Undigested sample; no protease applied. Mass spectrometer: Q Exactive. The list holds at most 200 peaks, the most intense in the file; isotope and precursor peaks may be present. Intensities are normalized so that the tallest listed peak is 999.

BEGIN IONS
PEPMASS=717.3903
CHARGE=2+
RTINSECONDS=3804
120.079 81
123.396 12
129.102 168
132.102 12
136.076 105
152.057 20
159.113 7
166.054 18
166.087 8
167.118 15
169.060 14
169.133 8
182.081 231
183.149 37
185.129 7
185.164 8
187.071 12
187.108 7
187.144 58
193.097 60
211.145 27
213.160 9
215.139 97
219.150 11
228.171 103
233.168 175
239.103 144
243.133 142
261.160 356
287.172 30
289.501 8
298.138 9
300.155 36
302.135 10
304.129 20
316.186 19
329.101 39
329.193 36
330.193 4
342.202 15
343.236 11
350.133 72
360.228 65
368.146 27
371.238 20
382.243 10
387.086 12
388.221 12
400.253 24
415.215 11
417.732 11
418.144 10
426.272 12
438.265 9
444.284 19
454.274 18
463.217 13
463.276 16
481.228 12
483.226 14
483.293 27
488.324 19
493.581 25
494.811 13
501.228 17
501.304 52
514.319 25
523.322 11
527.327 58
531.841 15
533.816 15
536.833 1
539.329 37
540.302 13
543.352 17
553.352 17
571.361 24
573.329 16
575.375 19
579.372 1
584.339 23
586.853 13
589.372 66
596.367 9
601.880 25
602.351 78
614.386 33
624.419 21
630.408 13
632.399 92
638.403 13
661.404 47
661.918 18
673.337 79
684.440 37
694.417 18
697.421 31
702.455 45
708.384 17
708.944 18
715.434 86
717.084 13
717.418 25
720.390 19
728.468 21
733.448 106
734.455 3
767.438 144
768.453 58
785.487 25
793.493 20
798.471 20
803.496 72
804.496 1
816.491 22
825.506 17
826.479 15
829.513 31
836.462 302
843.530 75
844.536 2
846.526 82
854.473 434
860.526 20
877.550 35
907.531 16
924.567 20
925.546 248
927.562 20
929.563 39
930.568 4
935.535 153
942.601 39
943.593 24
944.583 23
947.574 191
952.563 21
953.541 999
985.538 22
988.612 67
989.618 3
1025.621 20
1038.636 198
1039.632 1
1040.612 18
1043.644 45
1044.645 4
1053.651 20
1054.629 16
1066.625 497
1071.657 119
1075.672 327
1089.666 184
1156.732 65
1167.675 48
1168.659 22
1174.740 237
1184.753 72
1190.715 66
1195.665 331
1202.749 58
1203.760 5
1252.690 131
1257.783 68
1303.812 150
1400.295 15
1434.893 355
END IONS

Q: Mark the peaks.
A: 953.54: b9, 1066.63: b10, 854.47: b8, 1195.67: b11, 836.46: b8-H2O, 925.55: a9, 182.08: y1, 1038.64: a10, 935.54: b9-H2O, 767.44: b7, 239.10: y2, 1252.69: b12, 136.08: immonium Y, 350.13: y3-H2O, 1167.68: a11, 539.33: b5, 300.16: internal-LEG, 329.19: b3, 368.15: y3, 708.38: precursor-H2O 2+, 533.82: b10 2+, 826.48: a8, 342.20: internal-IID, 463.22: y4-H2O, 481.23: y4, 415.22: internal-IDSV, 302.14: internal-DSV, 330.19: b3 iso1, 1039.63: a10 iso1

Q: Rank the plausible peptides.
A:
  TARPIIDSVLEGY (0.99)

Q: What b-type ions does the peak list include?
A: b3, b5, b7, b8, b9, b10, b11 and b12.

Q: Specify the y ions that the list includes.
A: y1, y2, y3 and y4.